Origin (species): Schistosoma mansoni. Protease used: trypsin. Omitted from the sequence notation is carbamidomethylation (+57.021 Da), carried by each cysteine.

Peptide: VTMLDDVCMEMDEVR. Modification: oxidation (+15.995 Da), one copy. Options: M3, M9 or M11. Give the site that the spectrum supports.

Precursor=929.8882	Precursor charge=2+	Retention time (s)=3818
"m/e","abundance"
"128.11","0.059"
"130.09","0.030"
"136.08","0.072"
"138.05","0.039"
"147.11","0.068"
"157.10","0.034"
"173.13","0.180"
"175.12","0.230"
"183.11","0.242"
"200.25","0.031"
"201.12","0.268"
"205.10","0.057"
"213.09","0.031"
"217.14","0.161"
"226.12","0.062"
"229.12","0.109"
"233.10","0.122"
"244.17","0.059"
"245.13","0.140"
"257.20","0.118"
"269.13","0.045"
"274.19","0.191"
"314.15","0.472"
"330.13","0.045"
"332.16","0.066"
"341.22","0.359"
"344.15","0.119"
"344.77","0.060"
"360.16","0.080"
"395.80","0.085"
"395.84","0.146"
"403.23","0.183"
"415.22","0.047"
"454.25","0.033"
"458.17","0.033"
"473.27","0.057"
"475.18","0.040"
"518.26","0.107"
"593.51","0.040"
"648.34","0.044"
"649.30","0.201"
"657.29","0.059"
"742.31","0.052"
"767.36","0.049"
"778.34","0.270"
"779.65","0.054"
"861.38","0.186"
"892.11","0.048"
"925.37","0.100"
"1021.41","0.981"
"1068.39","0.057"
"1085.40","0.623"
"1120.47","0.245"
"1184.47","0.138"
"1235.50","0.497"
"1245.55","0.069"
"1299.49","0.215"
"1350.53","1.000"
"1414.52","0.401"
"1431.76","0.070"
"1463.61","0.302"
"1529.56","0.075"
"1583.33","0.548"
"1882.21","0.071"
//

The modification resides on M9; written in full, VTMLDDVCM(ox)EMDEVR. A fit to y5 at 649.30 and y6 at 778.34 is obtained with M9 and not with M11. y8 at 1085.40, y10 at 1299.49 and y11 at 1414.52 can be explained by M9 but not by M3.

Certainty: 99%
Marked peaks:
a2: 173.13
y1: 175.12
b2-18: 183.11
b2: 201.12
y2: 274.19
b3-18: 314.15
int(DDV): 330.13
b3: 332.16
int(LDD): 344.15
int(MLD): 360.16
y3: 403.23
int(MLDD): 475.18
y4: 518.26
y5: 649.30
b6-18: 657.29
y6: 778.34
y7-64: 861.38
y7: 925.37
y8-64: 1021.41
y8-17: 1068.39
y8: 1085.40
y9-64: 1120.47
y9: 1184.47
y10-64: 1235.50
y10: 1299.49
y11-64: 1350.53
y11: 1414.52
y12-64: 1463.61